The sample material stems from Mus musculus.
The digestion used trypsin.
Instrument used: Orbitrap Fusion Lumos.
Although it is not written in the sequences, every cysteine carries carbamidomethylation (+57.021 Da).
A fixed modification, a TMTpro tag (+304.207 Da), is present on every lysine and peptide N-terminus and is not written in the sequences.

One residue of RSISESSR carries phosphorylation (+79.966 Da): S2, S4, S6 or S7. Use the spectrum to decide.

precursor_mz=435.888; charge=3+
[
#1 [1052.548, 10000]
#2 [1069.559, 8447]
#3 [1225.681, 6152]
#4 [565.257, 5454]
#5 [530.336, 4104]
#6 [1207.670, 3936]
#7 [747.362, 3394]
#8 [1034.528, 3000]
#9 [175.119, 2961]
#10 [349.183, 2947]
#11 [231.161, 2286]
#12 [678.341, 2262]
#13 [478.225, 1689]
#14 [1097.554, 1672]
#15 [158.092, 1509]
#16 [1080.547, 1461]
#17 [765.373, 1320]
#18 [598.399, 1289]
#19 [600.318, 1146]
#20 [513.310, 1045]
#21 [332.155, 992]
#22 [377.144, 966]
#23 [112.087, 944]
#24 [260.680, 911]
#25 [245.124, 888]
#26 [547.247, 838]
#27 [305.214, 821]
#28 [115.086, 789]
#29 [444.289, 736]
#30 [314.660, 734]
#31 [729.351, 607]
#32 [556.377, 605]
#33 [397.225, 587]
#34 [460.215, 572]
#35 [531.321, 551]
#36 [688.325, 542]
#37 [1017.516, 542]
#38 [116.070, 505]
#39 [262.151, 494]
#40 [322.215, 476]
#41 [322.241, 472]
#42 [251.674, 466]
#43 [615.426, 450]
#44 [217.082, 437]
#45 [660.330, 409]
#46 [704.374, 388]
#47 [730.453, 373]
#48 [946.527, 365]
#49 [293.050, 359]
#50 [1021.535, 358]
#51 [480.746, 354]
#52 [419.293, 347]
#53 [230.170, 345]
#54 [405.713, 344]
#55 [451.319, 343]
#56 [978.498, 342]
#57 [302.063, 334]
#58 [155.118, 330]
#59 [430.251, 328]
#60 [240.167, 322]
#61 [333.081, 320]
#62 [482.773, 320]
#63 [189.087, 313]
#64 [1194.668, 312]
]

Modification site S2, peptide RS(ph)ISESSR. Fits S2, not S4: b2++ at 314.660, y5 at 565.257 and y6 at 678.341. What is seen for y3 at 349.183, y5 at 565.257 and y6 at 678.341 fits S2 and does not fit S6. The assignment to S2 agrees with y3 at 349.183, y5 at 565.257 and y6 at 678.341, while the assignment to S7 does not.

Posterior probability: 99%
Marked peaks:
112.087  imm. R-NH3
158.092  y1-NH3
175.119  y1
231.161  b1++
245.124  y2-NH3
262.151  y2
305.214  cleaved tag
314.660  b2++
322.215  b3-H3PO4++
332.155  y3-NH3
349.183  y3
405.713  b4-H2O++
430.251  b5-H3PO4++
460.215  y4-H2O
478.225  y4
530.336  b2-H3PO4
547.247  y5-H2O
565.257  y5
600.318  a2
660.330  y6-H2O
678.341  y6
730.453  b4-H3PO4
747.362  y7-H3PO4
946.527  b6-H3PO4